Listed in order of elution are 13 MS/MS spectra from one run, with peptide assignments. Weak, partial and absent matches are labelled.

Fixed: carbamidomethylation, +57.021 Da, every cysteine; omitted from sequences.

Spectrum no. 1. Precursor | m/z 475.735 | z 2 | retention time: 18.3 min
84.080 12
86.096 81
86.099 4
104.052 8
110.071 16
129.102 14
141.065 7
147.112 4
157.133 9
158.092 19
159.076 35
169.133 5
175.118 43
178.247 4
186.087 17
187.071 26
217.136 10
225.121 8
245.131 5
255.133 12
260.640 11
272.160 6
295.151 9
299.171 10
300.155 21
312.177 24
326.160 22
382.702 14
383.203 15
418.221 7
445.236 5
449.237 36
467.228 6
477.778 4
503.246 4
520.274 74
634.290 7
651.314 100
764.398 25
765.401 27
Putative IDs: {"N[Deamidated]AIMAHHR": 0.99}
Calculated mass: 949.4552 Da
Bonds covered: 7 of 7
Taxon: Prevotella intermedia
What each peak is: y1 +R = 175.118 | y2 +H = 312.177 | y3 +H = 449.237 | y4 +A = 520.274 | y4^2 = 260.640 | y5 +M = 651.314 | y5^2 = 326.160 | y6 +I = 764.398 | y6^2 = 382.702 | y7^2 +A = 418.221 | b2 +N[Deamidated]A = 187.071 | b3 +I = 300.155 | y1-17 = 158.092 | y2-17 = 295.151 | y4-17 = 503.246 | y5-17 = 634.290 | a2 = 159.076 | a3 = 272.160 | internal IM-28 = 217.136 | internal IM = 245.131 | imm(L/I) = 86.096 | imm(M) = 104.052 | imm(H) = 110.071

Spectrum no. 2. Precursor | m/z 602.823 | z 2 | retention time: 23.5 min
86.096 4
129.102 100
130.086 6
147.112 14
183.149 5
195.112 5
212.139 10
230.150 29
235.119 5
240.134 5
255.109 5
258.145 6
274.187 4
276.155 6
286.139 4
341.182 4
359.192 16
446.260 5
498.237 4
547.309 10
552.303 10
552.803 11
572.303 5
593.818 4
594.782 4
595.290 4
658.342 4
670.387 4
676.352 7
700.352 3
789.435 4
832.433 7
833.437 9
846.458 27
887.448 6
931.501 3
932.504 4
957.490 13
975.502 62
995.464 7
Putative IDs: {"TKEGLETGLQ[Deamidated]K": 0.99}
Calculated mass: 1203.6347 Da
Bonds covered: 9 of 10
Taxon: Prevotella intermedia
What each peak is: y1 +K = 147.112 | y2 +Q[Deamidated] = 276.155 | y4 +GL = 446.260 | y5 +T = 547.309 | y6 +E = 676.352 | y7 +L = 789.435 | y8 +G = 846.458 | y9 +E = 975.502 | y10^2 +K = 552.303 | b2 +TK = 230.150 | b3 +E = 359.192 | b6 +GLE = 658.342 | y1-18 = 129.102 | y1-17 = 130.086 | y2-18 = 258.145 | y9-18 = 957.490 | b2-18 = 212.139 | b3-18 = 341.182 | precursor-18^2 = 593.818 | imm(L/I) = 86.096 | y10^2 M+1 = 552.803

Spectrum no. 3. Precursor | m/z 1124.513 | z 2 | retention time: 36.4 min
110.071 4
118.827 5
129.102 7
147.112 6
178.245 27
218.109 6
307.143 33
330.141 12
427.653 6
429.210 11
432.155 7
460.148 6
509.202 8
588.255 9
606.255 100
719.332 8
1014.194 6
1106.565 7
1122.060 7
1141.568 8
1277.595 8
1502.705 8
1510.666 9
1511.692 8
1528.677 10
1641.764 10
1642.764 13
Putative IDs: {"NSQVWMSHGDTITAIPSDCK at M+1": 0.90}
Calculated mass: 2246.0096 Da
Bonds covered: 8 of 19
Taxon: Prevotella intermedia
What each peak is: y1 +K = 147.112 | y2 +C = 307.143 | y4 +SD = 509.202 | y5 +P = 606.255 | y6 +I = 719.332 | y12 = 1277.595 | b3 +NSQ = 330.141 | b4 +V = 429.210 | b14 = 1528.677 | b15 +I = 1641.764 | y1-18 = 129.102 | b14-18 = 1510.666 | internal PSDC = 460.148 | imm(H) = 110.071 | b15 M+1 = 1642.764

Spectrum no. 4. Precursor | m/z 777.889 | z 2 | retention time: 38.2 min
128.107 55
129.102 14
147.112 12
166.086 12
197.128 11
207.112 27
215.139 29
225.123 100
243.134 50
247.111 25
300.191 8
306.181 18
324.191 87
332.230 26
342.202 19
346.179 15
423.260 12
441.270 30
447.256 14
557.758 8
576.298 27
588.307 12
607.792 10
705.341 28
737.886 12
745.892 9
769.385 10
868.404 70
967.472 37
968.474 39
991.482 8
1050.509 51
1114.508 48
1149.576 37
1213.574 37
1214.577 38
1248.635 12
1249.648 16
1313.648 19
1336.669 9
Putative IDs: {"[Formyl]-LTVVM[Oxidation]VYEEDGKK": 0.55, "LT[Formyl]VVM[Oxidation]VYEEDGKK": 0.30}
What each peak is, assuming the first: y1 +K = 147.112 | y3 +GK = 332.230 | y4 +D = 447.256 | y5 +E = 576.298 | y6 +E = 705.341 | y7 +Y = 868.404 | y8 +V = 967.472 | y9 +M[Oxidation] = 1114.508 | y9^2 = 557.758 | y10 +V = 1213.574 | b2 +[Formyl]-LT = 243.134 | b3 +V = 342.202 | b4 +V = 441.270 | b5 +M[Oxidation] = 588.307 | y1-18 = 129.102 | y9-64 = 1050.509 | y10-64 = 1149.576 | b2-18 = 225.123 | b3-18 = 324.191 | b4-18 = 423.260 | a2 = 215.139 | precursor-64^2 = 745.892 | internal VM[Oxidation] = 247.111 | internal TVV = 300.191 | internal VVM[Oxidation] = 346.179 | y8 M+1 = 968.474 | y10 M+1 = 1214.577

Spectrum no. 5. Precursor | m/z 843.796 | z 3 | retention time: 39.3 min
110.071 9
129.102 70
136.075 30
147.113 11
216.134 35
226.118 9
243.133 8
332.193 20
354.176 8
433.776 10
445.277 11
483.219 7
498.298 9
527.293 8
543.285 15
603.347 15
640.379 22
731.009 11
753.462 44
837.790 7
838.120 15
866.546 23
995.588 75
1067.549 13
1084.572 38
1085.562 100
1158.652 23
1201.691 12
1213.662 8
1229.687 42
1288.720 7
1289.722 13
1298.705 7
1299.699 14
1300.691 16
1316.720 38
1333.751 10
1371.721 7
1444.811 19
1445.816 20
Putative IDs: {"RIQELILEYASKPQQQ[Deamidated]GTLGQK": 0.35, "RIQELILEYASKPQ[Deamidated]QQGTLGQK": 0.35, "RIQELILEYASKPQQ[Deamidated]QGTLGQK": 0.30}
What each peak is, assuming the first: y1 +K = 147.113 | y3 +GQ = 332.193 | y4 +L = 445.277 | y6 +GT = 603.347 | y10 = 1085.562 | y10^2 = 543.285 | y11 +K = 1213.662 | y12 +S = 1300.691 | y13 +A = 1371.721 | b4 = 527.293 | b5 +L = 640.379 | b6 +I = 753.462 | b7 +L = 866.546 | b7^2 = 433.776 | b8 +E = 995.588 | b8^2 = 498.298 | b9 +Y = 1158.652 | b10 +A = 1229.687 | b11 +S = 1316.720 | b12 +K = 1444.811 | y1-18 = 129.102 | y10-18 = 1067.549 | b11-18 = 1298.705 | b11-17 = 1299.699 | a10 = 1201.691 | a11 = 1288.720 | precursor-18^3 = 837.790 | precursor-17^3 = 838.120 | internal SK = 216.134 | internal PQ = 226.118 | internal EL = 243.133 | internal PQQ = 354.176 | internal PQQQ[Deamidated] = 483.219 | imm(Y) = 136.075 | b12 M+1 = 1445.816

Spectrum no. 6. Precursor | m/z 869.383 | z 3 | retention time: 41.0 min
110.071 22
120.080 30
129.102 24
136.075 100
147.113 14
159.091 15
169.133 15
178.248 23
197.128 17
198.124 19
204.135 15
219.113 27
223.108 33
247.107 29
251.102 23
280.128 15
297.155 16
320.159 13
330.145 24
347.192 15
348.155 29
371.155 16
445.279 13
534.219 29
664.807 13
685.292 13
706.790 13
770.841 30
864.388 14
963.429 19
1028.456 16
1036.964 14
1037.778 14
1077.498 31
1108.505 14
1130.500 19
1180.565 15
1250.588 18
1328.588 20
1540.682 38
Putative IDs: {"[Delta:H(2)C(2)]-YGTADFAQWPDHNQWDESERK": 0.35}
What each peak is: y1 +K = 147.113 | y8 = 1077.498 | y10 +HN = 1328.588 | y10^2 = 664.807 | y12 +PD = 1540.682 | y12^2 = 770.841 | y15^2 +AQW = 963.429 | y16^2 +F = 1036.964 | b2 +[Delta:H(2)C(2)]-YG = 247.107 | b3 +T = 348.155 | b5 +AD = 534.219 | y1-18 = 129.102 | y16-17^2 = 1028.456 | b3-18 = 330.145 | a2 = 219.113 | a3 = 320.159 | imm(H) = 110.071 | imm(F) = 120.080 | imm(Y) = 136.075 | imm(W) = 159.091

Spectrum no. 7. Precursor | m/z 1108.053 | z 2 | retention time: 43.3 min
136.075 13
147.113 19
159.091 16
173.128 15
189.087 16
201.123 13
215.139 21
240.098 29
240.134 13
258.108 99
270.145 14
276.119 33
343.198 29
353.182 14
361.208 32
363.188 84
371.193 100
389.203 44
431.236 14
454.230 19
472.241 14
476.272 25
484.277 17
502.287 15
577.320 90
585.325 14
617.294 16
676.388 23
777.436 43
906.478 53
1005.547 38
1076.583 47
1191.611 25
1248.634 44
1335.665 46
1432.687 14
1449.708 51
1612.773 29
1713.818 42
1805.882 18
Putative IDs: {"TSSIITYNSGN[Deamidated]AVETVTISEK": 0.99}
Calculated mass: 2214.0903 Da
Bonds covered: 18 of 20
What each peak is: y1 +K = 147.113 | y3 +SE = 363.188 | y4 +I = 476.272 | y5 +T = 577.320 | y6 +V = 676.388 | y7 +T = 777.436 | y8 +E = 906.478 | y9 +V = 1005.547 | y10 +A = 1076.583 | y11 +N[Deamidated] = 1191.611 | y12 +G = 1248.634 | y13 +S = 1335.665 | y14 +N = 1449.708 | y15 +Y = 1612.773 | y16 +T = 1713.818 | b2 +TS = 189.087 | b3 +S = 276.119 | b4 +I = 389.203 | b5 +I = 502.287 | y14-17 = 1432.687 | b3-18 = 258.108 | b4-18 = 371.193 | b5-18 = 484.277 | b6-18 = 585.325 | a4 = 361.208 | internal SI-28 = 173.128 | internal SI = 201.123 | internal IT = 215.139 | imm(Y) = 136.075

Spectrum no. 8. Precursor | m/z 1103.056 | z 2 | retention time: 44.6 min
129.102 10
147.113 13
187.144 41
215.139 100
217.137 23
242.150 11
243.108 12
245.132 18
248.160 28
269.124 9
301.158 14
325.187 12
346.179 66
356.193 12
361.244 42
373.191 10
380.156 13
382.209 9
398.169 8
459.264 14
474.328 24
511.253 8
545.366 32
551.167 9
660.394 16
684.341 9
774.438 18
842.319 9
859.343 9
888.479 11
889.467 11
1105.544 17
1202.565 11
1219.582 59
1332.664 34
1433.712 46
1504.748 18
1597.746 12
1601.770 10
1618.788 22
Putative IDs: {"TLMLQNATINSEDNN[Deamidated]AILTK": 0.95}
Calculated mass: 2204.0995 Da
Bonds covered: 17 of 19
What each peak is: y1 +K = 147.113 | y2 +T = 248.160 | y3 +L = 361.244 | y4 +I = 474.328 | y5 +A = 545.366 | y6 +N[Deamidated] = 660.394 | y7 +N = 774.438 | y8 +D = 889.467 | y10 +SE = 1105.544 | y11 +N = 1219.582 | y12 +I = 1332.664 | y13 +T = 1433.712 | y14 +A = 1504.748 | y15 +N = 1618.788 | b2 +TL = 215.139 | b3 +M = 346.179 | b4 +L = 459.264 | y1-18 = 129.102 | y15-17 = 1601.770 | b6-17 = 684.341 | a2 = 187.144 | internal LM-28 = 217.137 | internal LQ = 242.150 | internal QN = 243.108 | internal LM = 245.132 | internal LQN = 356.193 | internal MLQ = 373.191

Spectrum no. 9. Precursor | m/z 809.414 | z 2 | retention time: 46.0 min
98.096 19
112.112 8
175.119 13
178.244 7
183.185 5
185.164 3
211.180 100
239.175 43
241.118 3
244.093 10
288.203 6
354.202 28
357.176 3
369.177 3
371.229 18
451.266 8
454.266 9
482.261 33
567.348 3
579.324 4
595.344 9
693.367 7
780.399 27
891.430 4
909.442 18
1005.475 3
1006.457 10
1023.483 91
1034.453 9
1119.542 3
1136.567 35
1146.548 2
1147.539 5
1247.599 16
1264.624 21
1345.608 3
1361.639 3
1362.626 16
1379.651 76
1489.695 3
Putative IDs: {"[Delta:H(2)C(2)]-LVDQINESNQYIR": 0.70}
What each peak is: y1 +R = 175.119 | y2 +I = 288.203 | y3 +Y = 451.266 | y4 +Q = 579.324 | y5 +N = 693.367 | y6 +S = 780.399 | y7 +E = 909.442 | y8 +N = 1023.483 | y9 +I = 1136.567 | y10 +Q = 1264.624 | y11 +D = 1379.651 | b2 +[Delta:H(2)C(2)]-LV = 239.175 | b3 +D = 354.202 | b4 +Q = 482.261 | b5 +I = 595.344 | y7-18 = 891.430 | y8-18 = 1005.475 | y8-17 = 1006.457 | y9-17 = 1119.542 | y10-17 = 1247.599 | y11-18 = 1361.639 | y11-17 = 1362.626 | a1 = 112.112 | a2 = 211.180 | a4 = 454.266 | a5 = 567.348 | internal DQ = 244.093 | internal DQI = 357.176

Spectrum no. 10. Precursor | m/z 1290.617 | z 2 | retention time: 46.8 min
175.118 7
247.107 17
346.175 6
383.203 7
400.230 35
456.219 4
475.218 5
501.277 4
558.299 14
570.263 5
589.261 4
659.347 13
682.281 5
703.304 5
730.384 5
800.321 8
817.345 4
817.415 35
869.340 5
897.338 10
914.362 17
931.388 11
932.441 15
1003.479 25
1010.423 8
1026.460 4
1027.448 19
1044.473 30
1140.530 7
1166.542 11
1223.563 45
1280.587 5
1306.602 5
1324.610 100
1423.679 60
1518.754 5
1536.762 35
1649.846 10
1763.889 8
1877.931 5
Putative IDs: {"[Delta:H(2)C(2)]-YAVDNNNNLLVTGYADSATGTPQR": 0.30}
What each peak is: y1 +R = 175.118 | y3 +PQ = 400.230 | y4 +T = 501.277 | y5 +G = 558.299 | y6 +T = 659.347 | y7 +A = 730.384 | y8 +S = 817.415 | y9 +D = 932.441 | y10 +A = 1003.479 | y11 +Y = 1166.542 | y12 +G = 1223.563 | y13 +T = 1324.610 | y14 +V = 1423.679 | y15 +L = 1536.762 | y16 +L = 1649.846 | y17 +N = 1763.889 | y18 +N = 1877.931 | b4 = 475.218 | b5 +N = 589.261 | b6 +N = 703.304 | b7 +N = 817.345 | b8 +N = 931.388 | b9 +L = 1044.473 | y3-17 = 383.203 | y13-18 = 1306.602 | y15-18 = 1518.754 | b7-17 = 800.321 | b8-17 = 914.362 | b9-18 = 1026.460 | b9-17 = 1027.448 | b10-17 = 1140.530 | internal NNNL = 456.219

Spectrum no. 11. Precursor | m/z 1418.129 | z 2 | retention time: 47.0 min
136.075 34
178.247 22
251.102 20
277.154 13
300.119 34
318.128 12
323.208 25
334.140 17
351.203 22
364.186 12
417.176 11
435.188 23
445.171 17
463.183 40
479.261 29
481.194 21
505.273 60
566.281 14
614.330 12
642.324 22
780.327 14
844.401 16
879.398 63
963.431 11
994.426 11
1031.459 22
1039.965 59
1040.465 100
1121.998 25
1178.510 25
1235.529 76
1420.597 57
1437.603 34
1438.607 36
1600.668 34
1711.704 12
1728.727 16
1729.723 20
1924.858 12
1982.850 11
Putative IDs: {"ETSYIYPGPVQYW[Oxidation]GPSDVCDQTTR": 0.90}
Calculated mass: 2834.2494 Da
Bonds covered: 13 of 23
Taxon: Prevotella intermedia
What each peak is: y4 = 505.273 | y6 +CD = 780.327 | y7 +V = 879.398 | y8 +D = 994.426 | y10 +PS = 1178.510 | y11 +G = 1235.529 | y12 +W[Oxidation] = 1437.603 | y13 +Y = 1600.668 | y14 +Q = 1728.727 | y16 +PV = 1924.858 | y18^2 +PG = 1039.965 | b3 +ETS = 318.128 | b4 +Y = 481.194 | y14-17 = 1711.704 | y18-17^2 = 1031.459 | b3-18 = 300.119 | b4-18 = 463.183 | internal SY = 251.102 | internal YI = 277.154 | internal PGPV = 351.203 | internal SYI = 364.186 | internal PGPVQ = 479.261 | internal PGPVQY = 642.324 | imm(Y) = 136.075 | y18^2 M+1 = 1040.465 | y12 M+1 = 1438.607 | y14 M+1 = 1729.723

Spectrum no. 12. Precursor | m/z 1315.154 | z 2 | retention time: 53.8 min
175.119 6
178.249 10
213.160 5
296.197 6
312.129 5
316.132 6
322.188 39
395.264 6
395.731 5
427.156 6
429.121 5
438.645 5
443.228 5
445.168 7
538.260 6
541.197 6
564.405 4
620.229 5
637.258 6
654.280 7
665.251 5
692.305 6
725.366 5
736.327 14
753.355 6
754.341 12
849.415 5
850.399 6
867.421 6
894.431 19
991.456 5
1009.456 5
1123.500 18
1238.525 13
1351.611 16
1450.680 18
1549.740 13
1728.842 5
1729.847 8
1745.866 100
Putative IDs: {"VLNDNNTIPVVVLDNDE[Methyl]NVTDFR": 0.80}
What each peak is: y1 +R = 175.119 | y2 +F = 322.188 | y4 +TD = 538.260 | y7 +E[Methyl]NV = 894.431 | y8 +D = 1009.456 | y9 +N = 1123.500 | y10 +D = 1238.525 | y11 +L = 1351.611 | y12 +V = 1450.680 | y13 +V = 1549.740 | y15 +PV = 1745.866 | b2 +VL = 213.160 | y8-18 = 991.456 | y15-17 = 1728.842 | b7-18 = 753.355 | b7-17 = 754.341 | b8-17 = 867.421 | internal PVV = 296.197 | internal PVVV = 395.264 | internal NNTI = 443.228 | internal DNNT = 445.168 | y15-17 M+1 = 1729.847

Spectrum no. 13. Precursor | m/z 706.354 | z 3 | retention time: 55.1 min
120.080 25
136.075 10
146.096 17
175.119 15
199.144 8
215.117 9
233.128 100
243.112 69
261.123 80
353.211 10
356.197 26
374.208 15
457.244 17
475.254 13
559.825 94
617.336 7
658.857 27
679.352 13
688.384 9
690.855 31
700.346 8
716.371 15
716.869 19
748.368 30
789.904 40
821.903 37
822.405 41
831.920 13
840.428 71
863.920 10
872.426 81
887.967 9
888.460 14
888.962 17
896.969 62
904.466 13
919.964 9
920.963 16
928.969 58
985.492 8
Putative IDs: {"[Delta:H(2)C(2)]-FSLTFDM[Oxidation]DGLKDLFNRR": 0.80}
What each peak is: y1 +R = 175.119 | y5^2 = 353.211 | y9^2 = 559.825 | y10^2 +D = 617.336 | y11^2 +M[Oxidation] = 690.855 | y12^2 +D = 748.368 | y13^2 +F = 821.903 | y14^2 +T = 872.426 | y15^2 +L = 928.969 | b2 +[Delta:H(2)C(2)]-FS = 261.123 | b3 +L = 374.208 | b4 +T = 475.254 | y5-17 = 688.384 | y11-64^2 = 658.857 | y12-64^2 = 716.371 | y13-64^2 = 789.904 | y14-64^2 = 840.428 | y14-17^2 = 863.920 | y15-64^2 = 896.969 | y15-18^2 = 919.964 | b2-18 = 243.112 | b3-18 = 356.197 | b4-18 = 457.244 | a1 = 146.096 | a2 = 233.128 | precursor-18^3 = 700.346 | imm(F) = 120.080 | y12-64^2 M+1 = 716.869 | y13^2 M+1 = 822.405

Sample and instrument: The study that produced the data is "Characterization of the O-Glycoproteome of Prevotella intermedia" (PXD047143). The sample under study is from Prevotella intermedia ATCC 25611 = DSM 20706. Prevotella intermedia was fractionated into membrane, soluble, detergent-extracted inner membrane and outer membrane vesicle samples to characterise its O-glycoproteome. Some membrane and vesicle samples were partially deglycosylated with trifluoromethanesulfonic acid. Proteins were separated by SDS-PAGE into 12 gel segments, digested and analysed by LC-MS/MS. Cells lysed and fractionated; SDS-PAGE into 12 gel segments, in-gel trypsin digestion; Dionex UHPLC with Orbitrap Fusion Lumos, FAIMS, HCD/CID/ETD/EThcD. Recorded for this sample: strain: ATCC 25611. Proteolysis was carried out with trypsin. Note that the instrument was Orbitrap Fusion Lumos.